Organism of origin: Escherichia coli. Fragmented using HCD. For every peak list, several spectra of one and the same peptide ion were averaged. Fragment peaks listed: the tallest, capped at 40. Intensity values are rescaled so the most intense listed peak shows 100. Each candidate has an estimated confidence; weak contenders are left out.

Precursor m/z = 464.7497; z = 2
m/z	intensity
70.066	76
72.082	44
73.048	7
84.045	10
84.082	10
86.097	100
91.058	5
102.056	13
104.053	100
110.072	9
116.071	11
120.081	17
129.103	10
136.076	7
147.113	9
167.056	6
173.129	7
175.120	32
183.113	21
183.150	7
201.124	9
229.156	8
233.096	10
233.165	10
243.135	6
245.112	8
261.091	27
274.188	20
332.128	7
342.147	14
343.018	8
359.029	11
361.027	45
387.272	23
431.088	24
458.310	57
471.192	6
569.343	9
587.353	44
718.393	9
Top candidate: E(-18.01)VMEALVR [0.99]
Mods: cyclisation to pyroglutamate on E1
Monoisotopic mass: 927.4848 Da
Stretches of unproven order: E1-V2
Peak identities: 175.120 y1; 274.188 y2; 387.272 y3; 458.310 y4; 587.353 y5; 718.393 y6; 342.147 b3; 471.192 b4; 569.343 y5-H2O; 84.045 a1; 183.113 a2; 233.096 int. ME-CO; 261.091 int. ME; 332.128 int. MEA; 72.082 immonium V; 86.097 immonium L/I; 102.056 immonium E; 104.053 immonium M